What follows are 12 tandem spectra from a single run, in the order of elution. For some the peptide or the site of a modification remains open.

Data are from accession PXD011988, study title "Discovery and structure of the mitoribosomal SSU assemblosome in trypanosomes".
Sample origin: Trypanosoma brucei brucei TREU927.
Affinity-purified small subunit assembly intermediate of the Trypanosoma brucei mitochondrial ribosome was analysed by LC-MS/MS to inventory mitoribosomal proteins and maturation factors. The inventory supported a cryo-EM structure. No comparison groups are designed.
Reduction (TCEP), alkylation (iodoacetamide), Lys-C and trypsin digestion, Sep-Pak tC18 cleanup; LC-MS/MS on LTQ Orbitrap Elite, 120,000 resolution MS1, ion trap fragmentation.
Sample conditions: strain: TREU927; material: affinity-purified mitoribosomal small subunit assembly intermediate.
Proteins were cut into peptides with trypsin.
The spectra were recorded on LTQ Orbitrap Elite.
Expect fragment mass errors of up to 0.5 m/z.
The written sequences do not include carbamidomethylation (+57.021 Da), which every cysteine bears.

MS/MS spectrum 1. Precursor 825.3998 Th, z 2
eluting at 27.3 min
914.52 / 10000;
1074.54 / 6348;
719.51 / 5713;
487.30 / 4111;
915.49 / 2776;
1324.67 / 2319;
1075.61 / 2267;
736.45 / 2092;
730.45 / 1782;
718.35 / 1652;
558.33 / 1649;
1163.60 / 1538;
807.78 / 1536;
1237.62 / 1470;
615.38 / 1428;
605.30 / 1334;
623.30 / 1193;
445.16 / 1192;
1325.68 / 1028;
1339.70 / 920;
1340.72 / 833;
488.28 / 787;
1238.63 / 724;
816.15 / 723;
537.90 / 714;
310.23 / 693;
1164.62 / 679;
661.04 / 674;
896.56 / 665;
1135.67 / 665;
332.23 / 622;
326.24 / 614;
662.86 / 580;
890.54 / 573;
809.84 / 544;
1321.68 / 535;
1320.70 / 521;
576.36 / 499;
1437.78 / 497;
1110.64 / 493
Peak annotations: y4 487.30; y5 +A 558.33; y6 +G 615.38; y7 +N(deam) 730.45; y9 +PS 914.52; y10 +C 1074.54; y10²⁺ 537.90; y11 +Y 1237.62; y12 +S 1324.67; y12²⁺ 662.86; y13 +I 1437.78; y13²⁺ 719.51; b3 +VII 326.24; b5 +SY 576.36; b6 +C 736.45; b11 1163.60; y9-H2O 896.56; b6-H2O 718.35; a11 1135.67; y4 M+1 488.28; y9 M+1 915.49; y10 M+1 1075.61; b11 M+1 1164.62; y11 M+1 1238.63; y12 M+1 1325.68
Assignment: VIISYCPSN(deam)GAPNTR
ID confidence: 98%
Could also be: none found
Mods: deamidation on N9; Calculated mass: 1648.7879 Da; Error: -1.7 ppm; Residues the ladder does not order: V1-I2, P7-S8, P12-R15

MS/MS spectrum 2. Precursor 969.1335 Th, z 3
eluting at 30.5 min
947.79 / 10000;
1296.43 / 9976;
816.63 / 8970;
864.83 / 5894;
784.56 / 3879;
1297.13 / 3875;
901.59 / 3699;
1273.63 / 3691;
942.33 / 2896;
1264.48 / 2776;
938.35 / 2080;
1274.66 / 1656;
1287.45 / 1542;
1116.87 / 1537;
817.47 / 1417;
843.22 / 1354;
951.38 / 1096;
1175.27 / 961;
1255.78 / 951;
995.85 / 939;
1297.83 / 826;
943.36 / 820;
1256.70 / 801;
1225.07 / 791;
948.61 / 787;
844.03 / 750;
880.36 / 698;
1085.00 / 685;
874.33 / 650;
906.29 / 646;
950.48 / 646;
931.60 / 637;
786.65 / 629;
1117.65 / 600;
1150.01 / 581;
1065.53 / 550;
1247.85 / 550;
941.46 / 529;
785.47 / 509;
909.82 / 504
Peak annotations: y14²⁺ 816.63; y16²⁺ +KD 938.35; y17²⁺ +D 995.85; y19²⁺ +IE 1116.87; y21²⁺ +FD 1247.85; y22²⁺ +P 1296.43; b11 1273.63; b21²⁺ 1175.27; b23-H2O²⁺ 1297.13; y22³⁺ or y15-H2O²⁺ 864.83; b11 M+1 1274.66
Assignment: NAQPFDIEDKDPQGVQRPSPEVYM(ox)K at M+1
ID confidence: 70%
Could also be: NAQPFDIEDKDPQGVQ(deam)RPSPEVYM(ox)K - 5%; NAQPFDIEDKDPQ(deam)GVQRPSPEVYM(ox)K - 5%
Either deamidation, or the instrument picked a heavier isotope.

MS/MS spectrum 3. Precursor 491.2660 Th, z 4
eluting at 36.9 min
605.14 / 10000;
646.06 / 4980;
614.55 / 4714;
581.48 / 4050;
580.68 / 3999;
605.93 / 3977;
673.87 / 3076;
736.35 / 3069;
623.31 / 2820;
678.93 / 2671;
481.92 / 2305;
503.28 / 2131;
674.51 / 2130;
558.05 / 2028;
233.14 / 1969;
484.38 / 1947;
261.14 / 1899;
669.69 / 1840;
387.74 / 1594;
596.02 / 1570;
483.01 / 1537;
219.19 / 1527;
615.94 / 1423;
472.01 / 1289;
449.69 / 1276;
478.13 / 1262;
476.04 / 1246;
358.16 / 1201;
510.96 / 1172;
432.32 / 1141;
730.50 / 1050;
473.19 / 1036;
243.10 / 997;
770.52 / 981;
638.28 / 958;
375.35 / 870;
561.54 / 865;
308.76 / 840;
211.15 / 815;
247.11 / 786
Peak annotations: y4 503.28; y5²⁺ +L 308.76; b11²⁺ 580.68; b12²⁺ +N(deam) 638.28; b13²⁺ +A 673.87; b14²⁺ +L 730.50; y3 or b5-H2O 432.32
Assignment: ALHAGHYALLIN(deam)ALACPR
ID confidence: 45%
Could also be: none found

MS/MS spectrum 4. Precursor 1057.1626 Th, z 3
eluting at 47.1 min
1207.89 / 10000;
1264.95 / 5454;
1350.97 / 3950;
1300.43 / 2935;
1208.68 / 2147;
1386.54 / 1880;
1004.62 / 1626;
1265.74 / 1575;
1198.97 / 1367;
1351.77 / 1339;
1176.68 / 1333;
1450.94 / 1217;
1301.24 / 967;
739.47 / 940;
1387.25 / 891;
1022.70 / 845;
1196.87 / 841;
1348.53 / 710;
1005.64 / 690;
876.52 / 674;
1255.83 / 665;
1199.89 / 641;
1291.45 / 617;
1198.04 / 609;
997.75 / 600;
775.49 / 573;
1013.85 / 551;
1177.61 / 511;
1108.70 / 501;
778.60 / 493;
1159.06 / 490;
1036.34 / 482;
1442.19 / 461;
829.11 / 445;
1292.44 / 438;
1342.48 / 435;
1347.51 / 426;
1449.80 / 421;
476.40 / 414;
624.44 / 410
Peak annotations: no ion series assigned
Assignment: none found

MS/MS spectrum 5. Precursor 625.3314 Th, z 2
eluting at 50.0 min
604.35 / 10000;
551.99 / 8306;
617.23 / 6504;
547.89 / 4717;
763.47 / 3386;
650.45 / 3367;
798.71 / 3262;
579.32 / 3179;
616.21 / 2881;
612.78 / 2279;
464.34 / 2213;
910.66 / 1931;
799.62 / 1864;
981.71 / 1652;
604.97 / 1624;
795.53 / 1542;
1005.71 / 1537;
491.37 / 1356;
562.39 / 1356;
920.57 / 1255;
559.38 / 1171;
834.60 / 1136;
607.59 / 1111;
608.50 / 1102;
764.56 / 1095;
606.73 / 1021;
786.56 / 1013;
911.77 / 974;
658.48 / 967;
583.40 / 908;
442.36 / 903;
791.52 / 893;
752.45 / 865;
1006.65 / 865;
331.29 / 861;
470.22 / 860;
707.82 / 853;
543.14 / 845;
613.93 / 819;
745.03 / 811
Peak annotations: y4 464.34; y5 +N(deam) 579.32; y6 +A 650.45; y7 +L 763.47; y8 +A 834.60; y10 +GN 1005.71; y11²⁺ +P 551.99; b8 786.56; y5-NH3 562.39; b5-NH3 470.22; b6-NH3 583.40; parent-NH3²⁺ 617.23; y7 M+1 764.56; y10 M+1 1006.65
Assignment: FPGNALAN(deam)GLFK
ID confidence: 99%
Could also be: none found
Mods: deamidation on N8; Calculated mass: 1248.6503 Da; Error: -1.6 ppm; Residues the ladder does not order: G3-N4, G9-K12

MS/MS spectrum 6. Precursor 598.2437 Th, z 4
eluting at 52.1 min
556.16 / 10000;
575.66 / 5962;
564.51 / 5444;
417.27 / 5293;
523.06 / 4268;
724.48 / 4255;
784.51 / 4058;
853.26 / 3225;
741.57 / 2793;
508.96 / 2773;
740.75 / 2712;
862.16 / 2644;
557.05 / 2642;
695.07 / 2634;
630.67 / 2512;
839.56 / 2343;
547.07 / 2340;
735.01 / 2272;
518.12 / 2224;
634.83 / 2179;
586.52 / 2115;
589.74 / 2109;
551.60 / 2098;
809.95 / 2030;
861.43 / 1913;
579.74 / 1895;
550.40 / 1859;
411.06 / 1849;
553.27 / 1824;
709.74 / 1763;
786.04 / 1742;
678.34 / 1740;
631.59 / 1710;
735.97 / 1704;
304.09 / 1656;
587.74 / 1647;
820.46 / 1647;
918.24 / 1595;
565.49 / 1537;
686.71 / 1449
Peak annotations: y2 +ER 304.09; y3 +I 417.27; y4 +F 564.51; y5 +C 724.48; y6 +D 839.56; b8²⁺ 523.06; b11²⁺ +TDK 695.07; y4 M+1 565.49
Assignment: GLWCYNPDTDKYDCFIER with a calcium ion in place of two protons (+37.947 Da); the site is not settled
ID confidence: 90%
Could also be: none found

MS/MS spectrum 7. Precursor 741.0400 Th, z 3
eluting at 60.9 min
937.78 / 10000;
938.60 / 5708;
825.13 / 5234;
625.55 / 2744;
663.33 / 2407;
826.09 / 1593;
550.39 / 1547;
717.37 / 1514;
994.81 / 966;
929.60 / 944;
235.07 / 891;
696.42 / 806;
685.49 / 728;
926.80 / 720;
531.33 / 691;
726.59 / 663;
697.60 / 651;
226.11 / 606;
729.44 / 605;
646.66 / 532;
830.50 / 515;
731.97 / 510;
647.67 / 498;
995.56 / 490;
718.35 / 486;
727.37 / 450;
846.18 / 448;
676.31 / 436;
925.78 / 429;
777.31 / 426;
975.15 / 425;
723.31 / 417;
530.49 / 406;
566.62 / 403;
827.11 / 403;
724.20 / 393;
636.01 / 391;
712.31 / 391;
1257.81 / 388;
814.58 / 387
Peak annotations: y4 531.33; y5 +W 717.37; y6 +I 830.50; y7 +V 929.60; y13²⁺ 825.13; y15²⁺ +PK 937.78; y15³⁺ 625.55; y16³⁺ +L 663.33; b2 +SF 235.07; b12²⁺ 696.42; b14²⁺ +IW 846.18; y5 M+1 718.35
Assignment: SFLPKPPQEMDVIWLNER, carrying a sodium ion in place of a proton (+21.982 Da) at an undetermined site
ID confidence: 90%
Could also be: none found

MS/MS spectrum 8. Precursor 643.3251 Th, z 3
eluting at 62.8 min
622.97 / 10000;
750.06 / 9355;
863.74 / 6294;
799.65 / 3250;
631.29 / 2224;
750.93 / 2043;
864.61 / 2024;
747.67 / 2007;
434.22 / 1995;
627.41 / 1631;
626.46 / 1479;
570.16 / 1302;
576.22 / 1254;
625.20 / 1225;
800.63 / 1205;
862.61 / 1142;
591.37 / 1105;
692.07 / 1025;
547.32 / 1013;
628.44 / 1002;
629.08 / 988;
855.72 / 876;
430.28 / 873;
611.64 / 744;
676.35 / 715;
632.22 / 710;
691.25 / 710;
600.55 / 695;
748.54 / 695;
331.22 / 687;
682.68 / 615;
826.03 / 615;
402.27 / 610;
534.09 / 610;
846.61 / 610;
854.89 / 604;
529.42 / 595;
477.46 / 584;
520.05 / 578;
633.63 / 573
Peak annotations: no ion series assigned
Assignment: no confident match

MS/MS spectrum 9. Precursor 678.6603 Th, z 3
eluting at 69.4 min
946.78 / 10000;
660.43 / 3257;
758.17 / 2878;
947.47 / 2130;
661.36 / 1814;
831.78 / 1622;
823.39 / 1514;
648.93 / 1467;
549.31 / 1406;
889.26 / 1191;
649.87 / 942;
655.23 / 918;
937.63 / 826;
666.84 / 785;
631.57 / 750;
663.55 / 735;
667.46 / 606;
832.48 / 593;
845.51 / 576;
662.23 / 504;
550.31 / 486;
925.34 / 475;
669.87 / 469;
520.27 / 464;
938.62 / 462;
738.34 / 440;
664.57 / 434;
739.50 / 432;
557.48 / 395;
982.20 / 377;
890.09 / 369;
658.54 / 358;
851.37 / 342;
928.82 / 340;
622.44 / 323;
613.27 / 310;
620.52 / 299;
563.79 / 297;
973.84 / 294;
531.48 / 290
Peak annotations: no ion series assigned
Assignment: unassigned

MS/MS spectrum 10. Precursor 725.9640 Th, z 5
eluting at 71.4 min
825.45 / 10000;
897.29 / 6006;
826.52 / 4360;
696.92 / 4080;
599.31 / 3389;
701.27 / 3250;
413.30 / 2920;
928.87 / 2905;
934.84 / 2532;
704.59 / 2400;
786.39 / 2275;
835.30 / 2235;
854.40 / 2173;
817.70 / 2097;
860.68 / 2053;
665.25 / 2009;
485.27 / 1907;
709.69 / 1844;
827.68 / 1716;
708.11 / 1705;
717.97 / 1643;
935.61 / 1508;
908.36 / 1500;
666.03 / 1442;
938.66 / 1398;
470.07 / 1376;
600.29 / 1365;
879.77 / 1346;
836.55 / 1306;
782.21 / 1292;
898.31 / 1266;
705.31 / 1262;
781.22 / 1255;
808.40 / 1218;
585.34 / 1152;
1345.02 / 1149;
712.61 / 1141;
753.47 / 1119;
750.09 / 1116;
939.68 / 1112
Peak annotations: y4 485.27; y5 +N 599.31; y7 +PE 825.45; y7²⁺ 413.30; y8 +L 938.66; y18³⁺ 665.25; y21³⁺ +FSE 786.39; b24²⁺ 1345.02; b25³⁺ +L 934.84; y7-NH3 808.40; y8²⁺ or b5-H2O 470.07; y5 M+1 600.29; y7 M+1 826.52
Assignment: LGMDAIEQCTLFSELRPGGLLYGKLPENPNVR and a potassium ion in place of a proton (+37.956 Da), position not fixed by the fragments
ID confidence: 40%
Could also be: none found

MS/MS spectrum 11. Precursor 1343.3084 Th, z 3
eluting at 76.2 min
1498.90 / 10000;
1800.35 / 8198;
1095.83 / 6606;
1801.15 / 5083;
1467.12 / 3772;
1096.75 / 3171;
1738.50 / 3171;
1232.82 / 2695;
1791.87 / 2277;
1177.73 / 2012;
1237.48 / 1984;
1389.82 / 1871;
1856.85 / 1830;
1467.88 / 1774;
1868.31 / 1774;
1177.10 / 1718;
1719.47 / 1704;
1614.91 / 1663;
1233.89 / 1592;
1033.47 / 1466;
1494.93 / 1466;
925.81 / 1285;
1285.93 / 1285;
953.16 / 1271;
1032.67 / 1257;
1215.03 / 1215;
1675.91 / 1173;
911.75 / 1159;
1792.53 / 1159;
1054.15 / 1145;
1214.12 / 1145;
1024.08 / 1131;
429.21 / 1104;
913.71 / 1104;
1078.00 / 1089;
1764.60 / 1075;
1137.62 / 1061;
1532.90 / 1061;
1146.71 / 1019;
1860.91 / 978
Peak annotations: y7 911.75; y9 +PS 1095.83; y10 +H 1232.82; y15²⁺ 925.81; y20²⁺ 1177.10; y27²⁺ 1498.90; y34²⁺ 1800.35; b3 +YHQ 429.21; b13 1285.93; b17 1675.91; b23²⁺ 1146.71; b28²⁺ 1467.12; b35²⁺ 1868.31; b23-H2O²⁺ 1137.62; b27-H2O²⁺ 1389.82; a16 1532.90; b10 or b21²⁺ 1032.67; y9 M+1 1096.75; y10 M+1 1233.89
Assignment: YHQPSSTSGSPGVSTSDTQ(deam)ASDIEDFIHPSPFLLFFK
ID confidence: 65%
Could also be: none found

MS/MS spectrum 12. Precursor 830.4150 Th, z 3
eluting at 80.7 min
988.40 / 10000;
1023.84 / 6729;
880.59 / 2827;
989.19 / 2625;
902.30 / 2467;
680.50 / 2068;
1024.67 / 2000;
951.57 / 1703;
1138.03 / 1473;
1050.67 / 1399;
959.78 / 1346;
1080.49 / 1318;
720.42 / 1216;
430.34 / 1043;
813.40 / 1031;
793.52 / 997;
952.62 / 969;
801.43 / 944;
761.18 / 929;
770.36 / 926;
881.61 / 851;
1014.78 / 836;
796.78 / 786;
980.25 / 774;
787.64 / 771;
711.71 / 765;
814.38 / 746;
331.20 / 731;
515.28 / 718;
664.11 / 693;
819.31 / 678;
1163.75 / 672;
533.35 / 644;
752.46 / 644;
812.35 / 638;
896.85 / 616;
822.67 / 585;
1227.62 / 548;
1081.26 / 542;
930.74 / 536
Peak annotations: y5 533.35; y6 +F 680.50; y7 +I 793.52; y8 +S 880.59; y9 +A 951.57; y10 +V 1050.67; y11 +L 1163.75; y16²⁺ 812.35; y19²⁺ +D(na)GT 959.78; y20²⁺ +G 988.40; y21²⁺ +A 1023.84; y22²⁺ +L 1080.49; y23²⁺ +D 1138.03; b3 +TND 331.20; b5 +LA 515.28; b13 1227.62; b14²⁺ +V 664.11; b15²⁺ +L 720.42; b16²⁺ +V 770.36; y15-H2O²⁺ 752.46; y21-H2O²⁺ 1014.78; y8 M+1 881.61; y9 M+1 952.62
Assignment: TNDLAGDGTTTSAVLVASIFSEGIK and a sodium ion in place of a proton (+21.982 Da), position not fixed by the fragments
ID confidence: 90%
Could also be: none found